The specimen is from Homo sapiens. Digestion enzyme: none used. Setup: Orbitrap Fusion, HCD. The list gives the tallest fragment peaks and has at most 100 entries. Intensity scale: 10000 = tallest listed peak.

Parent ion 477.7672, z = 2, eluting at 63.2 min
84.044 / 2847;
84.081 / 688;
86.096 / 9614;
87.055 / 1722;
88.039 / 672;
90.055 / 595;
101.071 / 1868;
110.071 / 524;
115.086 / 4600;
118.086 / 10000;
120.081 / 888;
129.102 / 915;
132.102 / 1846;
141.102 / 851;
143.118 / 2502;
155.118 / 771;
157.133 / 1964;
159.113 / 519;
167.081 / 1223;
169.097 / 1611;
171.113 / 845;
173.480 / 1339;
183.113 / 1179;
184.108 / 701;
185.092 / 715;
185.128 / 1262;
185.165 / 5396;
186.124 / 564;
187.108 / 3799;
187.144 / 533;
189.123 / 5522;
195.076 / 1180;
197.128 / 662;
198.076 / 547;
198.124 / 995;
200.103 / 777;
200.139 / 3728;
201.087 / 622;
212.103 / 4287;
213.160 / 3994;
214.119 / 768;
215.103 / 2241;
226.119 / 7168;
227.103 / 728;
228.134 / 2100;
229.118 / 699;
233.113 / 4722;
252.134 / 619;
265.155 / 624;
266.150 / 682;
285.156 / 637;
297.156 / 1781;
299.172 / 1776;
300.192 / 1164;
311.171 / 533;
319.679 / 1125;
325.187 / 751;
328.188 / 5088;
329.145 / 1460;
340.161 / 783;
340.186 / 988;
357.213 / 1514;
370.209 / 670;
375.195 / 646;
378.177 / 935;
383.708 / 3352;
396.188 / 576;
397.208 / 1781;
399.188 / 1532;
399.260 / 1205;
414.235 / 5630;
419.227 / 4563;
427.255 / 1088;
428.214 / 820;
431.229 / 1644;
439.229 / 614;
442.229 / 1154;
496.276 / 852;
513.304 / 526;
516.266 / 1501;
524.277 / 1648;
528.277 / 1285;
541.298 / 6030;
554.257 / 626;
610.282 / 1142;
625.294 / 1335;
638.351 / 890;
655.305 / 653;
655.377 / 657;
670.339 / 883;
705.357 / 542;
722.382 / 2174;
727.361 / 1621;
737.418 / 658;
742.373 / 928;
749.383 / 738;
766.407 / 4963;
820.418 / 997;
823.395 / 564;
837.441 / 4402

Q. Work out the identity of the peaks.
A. y1 at 118.086 | y2 at 189.123 | y4 at 414.235 | y5 at 528.277 | y7 at 742.373 | b2 at 213.160 | b3 at 328.188 | b4 at 427.255 | b5 at 541.298 | b6 at 638.351 | b7 at 766.407 | b8 at 837.441 | y2-18 at 171.113 | y3-18 at 299.172 | y4-17 at 397.208 | b5-17 at 524.277 | b7-17 at 749.383 | b8-17 at 820.418 | a2 at 185.165 | a3 at 300.192 | a4 at 399.260 | a5 at 513.304 | int PQA at 297.156 | int VNP at 311.171 | int DVN at 329.145 | int NPQ at 340.161 | int LDVN at 442.229 | Imm-Q-17 at 84.044 | Imm-L/I at 86.096 | Imm-N at 87.055 | Imm-D at 88.039 | Imm-Q at 101.071

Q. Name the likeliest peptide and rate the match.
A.
#1 VLDVNPQAV	0.99
Another precursor seems to contribute: NLPNPSVDV (2+), giving b2 at 228.134 | y2 at 233.113 | b3 at 325.187 | b4 at 439.229 | y5 at 516.266 | b7 at 722.382 | y7 at 727.361